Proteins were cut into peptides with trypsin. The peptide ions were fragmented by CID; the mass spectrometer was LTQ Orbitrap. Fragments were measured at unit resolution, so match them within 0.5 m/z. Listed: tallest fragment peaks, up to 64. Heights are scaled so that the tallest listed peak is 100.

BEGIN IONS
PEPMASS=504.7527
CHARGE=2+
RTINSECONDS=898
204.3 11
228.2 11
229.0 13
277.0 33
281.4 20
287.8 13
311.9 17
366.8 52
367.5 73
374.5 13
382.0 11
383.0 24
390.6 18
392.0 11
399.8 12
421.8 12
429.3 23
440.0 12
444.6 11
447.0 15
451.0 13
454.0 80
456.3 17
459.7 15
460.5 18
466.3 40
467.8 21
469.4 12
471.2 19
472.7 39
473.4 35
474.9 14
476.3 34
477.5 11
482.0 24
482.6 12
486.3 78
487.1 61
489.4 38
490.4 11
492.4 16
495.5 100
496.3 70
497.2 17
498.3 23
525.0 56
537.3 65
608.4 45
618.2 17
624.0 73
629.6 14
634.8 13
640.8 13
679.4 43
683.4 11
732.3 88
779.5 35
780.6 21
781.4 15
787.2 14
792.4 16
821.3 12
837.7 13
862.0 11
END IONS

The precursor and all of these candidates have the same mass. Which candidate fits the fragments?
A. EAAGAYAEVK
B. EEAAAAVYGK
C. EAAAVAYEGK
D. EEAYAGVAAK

EEAAAAVYGK, labeled B.

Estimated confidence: firm
Matched peaks:
| m/z | ion |
|---|---|
| 204.3 | y2 |
| 367.5 | y3 |
| 466.3 | y4 |
| 495.5 | parent-H2O^2+ |
| 537.3 | y5 |
| 608.4 | y6 |
| 679.4 | y7 |